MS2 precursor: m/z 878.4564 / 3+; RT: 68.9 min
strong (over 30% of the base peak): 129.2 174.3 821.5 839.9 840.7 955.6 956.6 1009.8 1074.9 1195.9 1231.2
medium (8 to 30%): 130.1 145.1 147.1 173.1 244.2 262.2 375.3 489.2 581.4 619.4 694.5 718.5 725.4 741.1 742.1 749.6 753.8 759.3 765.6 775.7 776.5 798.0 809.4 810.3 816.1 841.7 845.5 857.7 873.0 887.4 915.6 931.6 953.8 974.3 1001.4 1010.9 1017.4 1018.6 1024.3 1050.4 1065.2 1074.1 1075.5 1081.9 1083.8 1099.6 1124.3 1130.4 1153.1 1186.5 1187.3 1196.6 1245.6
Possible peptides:
1. GAC(+57.02)PKSYGFNAARLANLPEEVIQK (fairly confident, 90%)
Formula: C116H185N33O35S
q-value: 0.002
Source protein: DNA mismatch repair protein Msh6 (MSH6, P52701)
Residues: 1292-1315
Taxon: Homo sapiens
Observed mass: 2632.347 Da
Labelled peaks: 129.2 b2; 147.1 y1; 741.1 y13^2; 776.5 y14^2; 821.5 b8; 839.9 b16^2; 955.6 y8; 956.6 y8 iso1; 1009.8 b19^2; 1017.4 y18^2; 1065.2 b20-18^2; 1074.1 b20^2

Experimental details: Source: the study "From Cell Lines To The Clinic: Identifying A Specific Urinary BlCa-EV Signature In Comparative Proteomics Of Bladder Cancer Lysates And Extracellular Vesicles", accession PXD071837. Species sampled: Homo sapiens. Enzyme: trypsin. These are HCD spectra acquired on Orbitrap Eclipse. Expect fragment mass errors of up to 0.5 m/z.